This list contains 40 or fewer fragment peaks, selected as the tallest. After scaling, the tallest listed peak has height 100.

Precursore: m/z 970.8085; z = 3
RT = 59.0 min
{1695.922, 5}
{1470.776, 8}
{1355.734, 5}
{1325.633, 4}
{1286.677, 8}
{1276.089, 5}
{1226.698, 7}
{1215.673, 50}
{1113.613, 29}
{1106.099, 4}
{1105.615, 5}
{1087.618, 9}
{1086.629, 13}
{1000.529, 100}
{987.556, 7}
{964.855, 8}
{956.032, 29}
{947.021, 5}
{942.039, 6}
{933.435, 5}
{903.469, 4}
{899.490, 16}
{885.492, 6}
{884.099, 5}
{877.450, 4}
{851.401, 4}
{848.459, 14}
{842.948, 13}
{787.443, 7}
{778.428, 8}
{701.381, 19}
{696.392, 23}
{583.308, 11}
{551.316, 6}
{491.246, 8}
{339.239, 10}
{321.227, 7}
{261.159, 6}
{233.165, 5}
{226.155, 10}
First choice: IFVGGIKEDTEEHHLRDYFEQYGK
Estimated confidence: 0.60
Precursor neutral mass: 2909.404 Da
Assigned peaks: 233.165: a2, 261.159: b2, 1276.089: y21(2+), 1325.633: y22(2+)
Probable second peptide in the scan: KPLPDHVSIVEPKDEILPTTPISEQK [z=3] - 226.155: b2, 339.239: b3, 491.246: y4, 551.316: b5, 701.381: y6, 787.443: b7, 987.556: b9, 1000.529: y9, 1086.629: b10, 1113.613: y10, 1215.673: b11, 1226.698: y11, 1355.734: y12, 1470.776: y13, 1695.922: y15

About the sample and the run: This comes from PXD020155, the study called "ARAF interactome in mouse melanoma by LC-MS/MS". The sample originates from Mus musculus. Sample conditions: strain: NRAS-mutated mouse melanoma cells; material: cultured melanoma cells; medium: HAM F-12 with 10% fetal bovine serum; extract: anti-ARAF immunoprecipitation, on-bead tryptic digest. The protease used was trypsin. Instrument = Q Exactive HF-X; fragmentation = HCD.